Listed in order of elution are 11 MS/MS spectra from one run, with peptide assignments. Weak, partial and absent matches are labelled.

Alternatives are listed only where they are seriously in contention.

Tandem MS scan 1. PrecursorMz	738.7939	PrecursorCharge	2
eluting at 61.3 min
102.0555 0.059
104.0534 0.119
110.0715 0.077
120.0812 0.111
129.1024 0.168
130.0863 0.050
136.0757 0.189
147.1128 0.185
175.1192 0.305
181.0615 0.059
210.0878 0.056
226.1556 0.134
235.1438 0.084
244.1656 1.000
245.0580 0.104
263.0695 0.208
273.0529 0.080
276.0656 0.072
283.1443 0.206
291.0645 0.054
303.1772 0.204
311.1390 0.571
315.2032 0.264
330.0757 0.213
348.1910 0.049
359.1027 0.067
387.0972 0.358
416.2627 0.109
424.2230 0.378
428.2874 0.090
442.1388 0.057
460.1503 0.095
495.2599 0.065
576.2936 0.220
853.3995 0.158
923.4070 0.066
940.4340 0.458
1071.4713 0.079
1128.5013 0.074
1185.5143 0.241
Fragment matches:
mz,ion
175.12,y1 +R
303.18,y2 +Q
416.26,y3 +I
576.29,y4 +C(cam)
853.40,y6 +NY
940.43,y7 +S
1071.47,y8 +M
1128.50,y9 +G
1185.51,y10 +G
923.41,y7-NH3
102.06,a1
104.05,Imm-M
136.08,Imm-Y
Proposed sequence: EC(cam)GGMSNYC(cam)IQR selected as M+2
P(correct): 0.90
Could also be: none in contention

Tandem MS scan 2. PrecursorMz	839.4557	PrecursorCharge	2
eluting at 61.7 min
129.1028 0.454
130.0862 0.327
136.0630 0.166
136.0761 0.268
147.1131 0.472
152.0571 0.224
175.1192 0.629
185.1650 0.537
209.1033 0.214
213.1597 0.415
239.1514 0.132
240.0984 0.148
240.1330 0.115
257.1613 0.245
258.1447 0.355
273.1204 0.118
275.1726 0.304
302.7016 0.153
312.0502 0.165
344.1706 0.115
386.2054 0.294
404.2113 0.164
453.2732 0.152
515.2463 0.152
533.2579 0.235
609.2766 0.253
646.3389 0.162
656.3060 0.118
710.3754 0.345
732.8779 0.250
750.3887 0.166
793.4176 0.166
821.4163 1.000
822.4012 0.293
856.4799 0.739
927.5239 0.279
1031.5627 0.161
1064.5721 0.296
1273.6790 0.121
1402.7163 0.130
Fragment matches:
mz,ion
147.11,y1 +K
275.17,y2 +Q
404.21,y3 +E
533.26,y4 +E
646.34,y5 +L
856.48,y7 +PL
927.52,y8 +A
1064.57,y9 +H
732.88,y13 2+
213.16,b2 +LV
750.39,b7
821.42,b8 +A
1031.56,b10 +PL
1273.68,b12 +LE
1402.72,b13 +E
129.10,y1-H2O
130.09,y1-NH3
257.16,y2-H2O
258.14,y2-NH3
386.21,y3-H2O
515.25,y4-H2O
185.17,a2
209.10,int(HA)
273.12,int(TNG)
453.27,int(PLLE)
710.38,int(PLLEEQ)
Proposed sequence: LVTNGQHAPLLEEQK selected as M+1
P(correct): 0.99
Could also be: none in contention

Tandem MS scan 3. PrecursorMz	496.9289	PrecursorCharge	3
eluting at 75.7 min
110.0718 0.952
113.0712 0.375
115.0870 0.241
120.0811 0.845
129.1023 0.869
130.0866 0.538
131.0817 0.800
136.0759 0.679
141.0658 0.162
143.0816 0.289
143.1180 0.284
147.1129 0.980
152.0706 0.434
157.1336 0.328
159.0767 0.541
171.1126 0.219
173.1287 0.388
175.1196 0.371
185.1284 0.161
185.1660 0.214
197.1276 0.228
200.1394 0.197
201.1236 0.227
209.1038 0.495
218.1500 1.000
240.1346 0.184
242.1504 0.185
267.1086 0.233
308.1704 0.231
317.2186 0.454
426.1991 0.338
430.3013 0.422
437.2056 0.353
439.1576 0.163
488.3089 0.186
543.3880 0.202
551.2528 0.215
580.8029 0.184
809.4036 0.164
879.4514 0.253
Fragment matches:
mz,ion
147.11,y1 +K
218.15,y2 +A
317.22,y3 +V
430.30,y4 +L
543.39,y5 +L
580.80,y10 2+
159.08,b2 +GT
129.10,y1-H2O
130.09,y1-NH3
200.14,y2-H2O
201.12,y2-NH3
141.07,b2-H2O
240.13,b3-H2O
131.08,a2
143.12,int(VA-CO)
171.11,int(VA)
110.07,Imm-H
136.08,Imm-Y
Proposed sequence: GTVAH(ox)EGDYLLVAK
P(correct): 0.65
Could also be: another sequence or form [0.35]

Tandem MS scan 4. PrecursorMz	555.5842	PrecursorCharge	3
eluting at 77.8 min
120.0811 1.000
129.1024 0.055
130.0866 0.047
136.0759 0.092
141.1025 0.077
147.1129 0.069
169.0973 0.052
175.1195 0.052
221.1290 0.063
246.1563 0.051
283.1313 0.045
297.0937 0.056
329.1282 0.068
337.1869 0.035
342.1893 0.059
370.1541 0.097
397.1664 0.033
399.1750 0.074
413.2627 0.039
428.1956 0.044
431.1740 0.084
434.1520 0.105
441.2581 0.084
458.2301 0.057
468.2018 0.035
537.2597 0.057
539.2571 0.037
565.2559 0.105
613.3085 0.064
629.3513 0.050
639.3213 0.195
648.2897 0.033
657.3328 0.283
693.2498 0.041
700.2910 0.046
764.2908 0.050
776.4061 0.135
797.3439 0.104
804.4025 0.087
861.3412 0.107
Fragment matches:
mz,ion
297.09,y2 +M(ox)M
434.15,y3 +H
693.25,y5 +C(cam)V
764.29,y6 +A
861.34,y7 +P
431.17,y7 2+
342.19,b3 +RAN
441.26,b4 +V
221.13,b4 2+
657.33,b6 +DT
804.40,b7 +F
370.15,y3-CH4SO
700.29,y6-CH4SO
797.34,y7-CH4SO
399.18,y7-CH4SO 2+
539.26,b5-NH3
639.32,b6-H2O
413.26,a4
776.41,a7
141.10,int(PA-CO)
169.10,int(PA)
329.13,int(PAC(cam))
397.17,int(C(cam)VH)
428.20,int(PAC(cam)V)
468.20,int(AC(cam)VH)
565.26,int(PAC(cam)VH)
120.08,Imm-F
Proposed sequence: RANVDTFPAC(cam)VHM(ox)M
P(correct): 0.60
Could also be: RANVDTFPAC(cam)VHMM(ox) [0.40]

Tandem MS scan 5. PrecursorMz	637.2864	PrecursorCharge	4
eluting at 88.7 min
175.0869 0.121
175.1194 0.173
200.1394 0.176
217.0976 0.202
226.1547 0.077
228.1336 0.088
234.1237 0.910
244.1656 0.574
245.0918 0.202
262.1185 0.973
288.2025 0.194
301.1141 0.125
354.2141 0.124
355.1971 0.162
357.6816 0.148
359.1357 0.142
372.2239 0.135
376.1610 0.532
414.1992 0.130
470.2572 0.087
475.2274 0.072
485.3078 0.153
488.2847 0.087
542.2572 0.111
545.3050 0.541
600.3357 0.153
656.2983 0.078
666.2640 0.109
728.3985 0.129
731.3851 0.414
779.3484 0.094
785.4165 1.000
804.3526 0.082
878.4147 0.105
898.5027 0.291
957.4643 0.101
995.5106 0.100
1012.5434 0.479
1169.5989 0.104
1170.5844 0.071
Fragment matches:
mz,ion
175.12,y1 +R
288.20,y2 +I
488.28,y4 +AE
545.31,y5 +G
731.39,y6 +W
666.26,b5
779.35,b6 +I
878.41,b7 +V
475.23,b8 2+ +A
656.30,b11 2+ +M(ox)NT
357.68,y6-NH3 2+
Proposed sequence: FEHDHIVAM(ox)NTC(cam)TN(deam)GAWGAEIR
P(correct): 0.85
Could also be: FEHDHIVAM(ox)N(deam)TC(cam)TNGAWGAEIR [0.05]

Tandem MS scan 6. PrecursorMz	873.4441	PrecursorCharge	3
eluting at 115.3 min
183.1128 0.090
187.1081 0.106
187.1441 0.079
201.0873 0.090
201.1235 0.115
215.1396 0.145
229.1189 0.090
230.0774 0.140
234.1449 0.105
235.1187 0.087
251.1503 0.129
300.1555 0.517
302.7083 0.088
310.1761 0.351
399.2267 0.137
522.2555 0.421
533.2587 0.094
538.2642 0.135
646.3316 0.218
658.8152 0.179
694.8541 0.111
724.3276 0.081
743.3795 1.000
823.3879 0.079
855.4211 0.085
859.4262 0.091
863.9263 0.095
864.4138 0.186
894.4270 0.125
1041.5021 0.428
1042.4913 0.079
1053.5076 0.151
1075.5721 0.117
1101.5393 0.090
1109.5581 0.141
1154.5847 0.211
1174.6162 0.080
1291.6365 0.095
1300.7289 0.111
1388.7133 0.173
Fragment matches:
mz,ion
310.18,y2 +YK
522.26,y4 +PD
859.43,y7 +SHL
1109.56,y9 +HL
1053.51,y19 2+
300.16,b3 +VAE
399.23,b4 +V
823.39,b16 2+
1154.58,b22 2+
1101.54,y20-NH3 2+
230.08,int(N(deam)GG)
Proposed sequence: VAEVLAN(deam)GGHDVTMIHLSHLPDYK selected as M+1
P(correct): 0.90
Could also be: none in contention

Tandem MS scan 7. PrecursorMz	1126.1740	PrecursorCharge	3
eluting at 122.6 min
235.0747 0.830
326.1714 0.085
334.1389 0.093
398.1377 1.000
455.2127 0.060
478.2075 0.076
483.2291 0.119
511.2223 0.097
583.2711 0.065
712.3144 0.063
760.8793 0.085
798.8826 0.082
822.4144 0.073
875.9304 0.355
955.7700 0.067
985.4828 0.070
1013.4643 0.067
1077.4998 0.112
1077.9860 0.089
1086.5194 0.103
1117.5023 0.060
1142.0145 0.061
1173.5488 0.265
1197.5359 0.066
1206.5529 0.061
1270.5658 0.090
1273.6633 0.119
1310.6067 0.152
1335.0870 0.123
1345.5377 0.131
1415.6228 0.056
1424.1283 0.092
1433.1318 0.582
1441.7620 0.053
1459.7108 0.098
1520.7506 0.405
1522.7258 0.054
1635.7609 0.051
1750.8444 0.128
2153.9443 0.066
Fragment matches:
mz,ion
822.41,y7
985.48,y8 +Y
1086.52,y9 +T
1173.55,y10 +S
1310.61,y11 +H
1520.75,y13 +PL
760.88,y13 2+
1635.76,y14 +D
1013.46,y18 2+
2153.94,y20 +GA
1077.50,y20 2+
1142.01,y21 2+ +E
1270.57,y23 2+ +EQ
1335.09,y24 2+ +E
1433.13,y26 2+ +PV
235.07,b2 +SM(ox)
398.14,b3 +Y
511.22,b4 +L
1197.54,y22-NH3 2+
1424.13,y26-H2O 2+
334.14,b3-CH4SO
483.23,a4
326.17,int(PVE)
455.21,int(PVEE)
583.27,int(PVEEQ)
712.31,int(PVEEQE)
Proposed sequence: SM(ox)YLPVEEQEGASSSEDPLHSTYTSTATWR selected as M+1
P(correct): 0.99
Could also be: none in contention

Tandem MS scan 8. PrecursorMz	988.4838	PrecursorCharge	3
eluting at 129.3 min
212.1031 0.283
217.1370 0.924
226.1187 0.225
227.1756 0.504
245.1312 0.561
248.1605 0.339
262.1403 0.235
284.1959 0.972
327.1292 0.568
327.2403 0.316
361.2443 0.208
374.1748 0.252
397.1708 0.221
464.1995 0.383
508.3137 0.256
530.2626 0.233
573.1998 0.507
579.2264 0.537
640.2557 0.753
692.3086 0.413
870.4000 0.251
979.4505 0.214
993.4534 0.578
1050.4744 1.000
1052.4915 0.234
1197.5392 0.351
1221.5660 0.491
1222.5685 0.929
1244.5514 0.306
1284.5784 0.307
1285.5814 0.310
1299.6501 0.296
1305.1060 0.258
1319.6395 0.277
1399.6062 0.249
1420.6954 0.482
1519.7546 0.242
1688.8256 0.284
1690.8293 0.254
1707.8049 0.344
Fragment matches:
mz,ion
248.16,y2 +TK
361.24,y3 +L
508.31,y4 +F
1319.64,y11
1420.70,y12 +T
1519.75,y13 +V
227.18,b2 +II
284.20,b3 +G
226.12,int(GAP)
327.13,int(PND)
573.20,int(PNDMD)
Proposed sequence: IIGAPNDMDGTAVTSVTC(cam)GEQHTVFLTK selected as M+1
P(correct): 0.85
Could also be: another sequence or form [0.15]

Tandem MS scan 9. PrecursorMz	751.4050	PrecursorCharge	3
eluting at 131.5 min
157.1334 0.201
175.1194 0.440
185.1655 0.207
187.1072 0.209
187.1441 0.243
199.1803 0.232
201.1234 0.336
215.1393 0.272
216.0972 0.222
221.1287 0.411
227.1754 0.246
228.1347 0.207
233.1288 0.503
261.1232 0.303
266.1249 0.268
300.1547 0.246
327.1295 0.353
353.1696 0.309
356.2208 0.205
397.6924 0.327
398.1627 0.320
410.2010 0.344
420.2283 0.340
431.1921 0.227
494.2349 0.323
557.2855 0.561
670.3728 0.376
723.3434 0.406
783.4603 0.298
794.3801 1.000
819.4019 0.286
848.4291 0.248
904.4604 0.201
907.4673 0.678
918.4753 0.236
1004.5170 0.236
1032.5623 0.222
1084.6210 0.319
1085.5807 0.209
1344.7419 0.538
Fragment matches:
mz,ion
420.23,y3 +C(cam)LK
557.29,y4 +H
670.37,y5 +L
783.46,y6 +I
1084.62,y9 +STI
1344.74,y11 +PY
266.12,b2 +HQ
494.23,b4 +VE
723.34,b6 +TQ
794.38,b7 +A
397.69,b7 2+
907.47,b8 +L
1004.52,b9 +P
353.17,b6-H2O 2+
187.14,int(TI-CO)
199.18,int(II-CO)
215.14,int(TI)
227.18,int(II)
228.13,int(QV)
233.13,int(PY-CO)
261.12,int(PY)
Proposed sequence: HQVETQALPYSTIILHC(cam)LK selected as M+1
P(correct): 0.99
Could also be: none in contention

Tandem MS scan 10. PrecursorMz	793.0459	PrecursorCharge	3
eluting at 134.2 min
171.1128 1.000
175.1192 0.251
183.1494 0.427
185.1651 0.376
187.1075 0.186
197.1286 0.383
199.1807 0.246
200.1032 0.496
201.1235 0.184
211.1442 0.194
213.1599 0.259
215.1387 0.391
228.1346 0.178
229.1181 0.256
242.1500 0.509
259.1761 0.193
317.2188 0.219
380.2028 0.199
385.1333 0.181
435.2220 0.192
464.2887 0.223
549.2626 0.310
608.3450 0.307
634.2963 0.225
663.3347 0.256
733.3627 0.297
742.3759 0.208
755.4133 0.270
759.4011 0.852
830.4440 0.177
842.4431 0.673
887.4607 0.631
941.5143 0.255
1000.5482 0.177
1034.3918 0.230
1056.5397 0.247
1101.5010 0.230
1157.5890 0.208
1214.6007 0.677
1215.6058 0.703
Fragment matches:
mz,ion
435.22,y4
549.26,y5 +N
759.40,y7 +PI
380.20,y7 2+
830.44,y8 +A
887.46,y9 +G
1000.55,y10 +L
242.15,b2 +QL
1034.39,b9
742.38,y7-NH3
Proposed sequence: QLMEGEGEC(cam)LVELGAPINSNSK selected as M+2
P(correct): 0.90
Could also be: none in contention

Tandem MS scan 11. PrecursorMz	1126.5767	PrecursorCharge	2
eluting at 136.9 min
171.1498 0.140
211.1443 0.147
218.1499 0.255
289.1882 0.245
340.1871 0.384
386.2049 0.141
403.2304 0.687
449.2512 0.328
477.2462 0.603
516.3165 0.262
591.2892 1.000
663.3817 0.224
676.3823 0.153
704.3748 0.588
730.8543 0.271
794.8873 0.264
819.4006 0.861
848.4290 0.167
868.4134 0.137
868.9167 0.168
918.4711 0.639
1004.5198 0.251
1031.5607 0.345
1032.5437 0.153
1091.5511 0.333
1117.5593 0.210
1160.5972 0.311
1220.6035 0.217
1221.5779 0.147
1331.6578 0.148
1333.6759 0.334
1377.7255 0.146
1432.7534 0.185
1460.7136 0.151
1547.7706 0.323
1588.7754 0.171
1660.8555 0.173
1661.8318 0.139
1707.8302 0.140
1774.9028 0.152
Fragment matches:
mz,ion
848.43,y7
1004.52,y9 +GV
171.15,a2
Proposed sequence: VVTEDNGSATATVGVWIETGSR selected as M+3
P(correct): 0.45
Could also be: VVTEDN(deam)GSATATVGVWIETGSR selected as M+2 [0.15]; GLQRGAASFGSSTASAALELSNR selected as M+1 [0.15]; another sequence or form [0.25]

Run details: Species in the dataset: Caenorhabditis elegans and Homo sapiens. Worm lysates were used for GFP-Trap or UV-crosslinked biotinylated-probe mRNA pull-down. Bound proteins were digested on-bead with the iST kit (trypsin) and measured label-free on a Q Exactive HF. Protease: trypsin. Note that the data were acquired on Q Exactive HF with HCD fragmentation.